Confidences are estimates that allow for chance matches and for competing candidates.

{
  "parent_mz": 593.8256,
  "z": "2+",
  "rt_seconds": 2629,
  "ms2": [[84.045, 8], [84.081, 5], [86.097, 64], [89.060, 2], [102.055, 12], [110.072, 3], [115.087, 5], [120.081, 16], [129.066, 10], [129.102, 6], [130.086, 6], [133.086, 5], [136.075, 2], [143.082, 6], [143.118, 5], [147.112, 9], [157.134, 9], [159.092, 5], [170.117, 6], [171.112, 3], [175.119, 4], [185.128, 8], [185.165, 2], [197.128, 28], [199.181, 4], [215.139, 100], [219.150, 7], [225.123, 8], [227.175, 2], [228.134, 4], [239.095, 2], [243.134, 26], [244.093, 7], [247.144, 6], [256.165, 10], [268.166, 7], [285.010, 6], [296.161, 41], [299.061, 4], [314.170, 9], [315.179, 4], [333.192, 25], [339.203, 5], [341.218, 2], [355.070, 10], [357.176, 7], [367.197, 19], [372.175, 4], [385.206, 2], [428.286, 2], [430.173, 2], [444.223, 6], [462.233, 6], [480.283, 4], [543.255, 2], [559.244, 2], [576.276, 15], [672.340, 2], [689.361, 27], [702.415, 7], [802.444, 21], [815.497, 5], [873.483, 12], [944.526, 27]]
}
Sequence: EIAALLNEWK
Assignment confidence: almost certain
Runners-up: none found
Chemical formula: C55H87N13O16
Mass error: -2.3 ppm
Intensity explained: 78%
Cleavages seen: 8 of 9
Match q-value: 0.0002
Observed mass: 1185.637 Da
Residues whose order the peaks leave open: E1-I2
Fragment assignments: 215.139 (a2), 86.097 (immonium L/I), 296.161 (b3-H2O), 944.526 (y8), 689.361 (y5), 243.134 (b2), 333.192 (y2), 802.444 (y6), 367.197 (b4-H2O), 576.276 (y4), 102.055 (a1), 873.483 (y7), 256.165 (internal IAA), 314.170 (b3), 157.134 (internal IA-CO), 147.112 (y1), 185.128 (internal IA), 225.123 (b2-H2O), 84.045 (immonium E-H2O), 244.093 (internal NE), 357.176 (internal LNE), 462.233 (y3), 143.082 (internal AA), 129.102 (y1-H2O), 130.086 (y1-NH3), 444.223 (y3-H2O), 159.092 (immonium W), 84.081 (immonium K-NH3), 115.087 (internal AA-CO), 315.179 (y2-H2O), 228.134 (internal LN), 199.181 (internal LL-CO), 480.283 (b5-H2O), 385.206 (b4), 543.255 (internal LNEW), 430.173 (internal NEW), 559.244 (y4-NH3), 341.218 (internal LLN), 672.340 (y5-NH3), 227.175 (internal LL)

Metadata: Cleaved with trypsin. MS used: Q Exactive.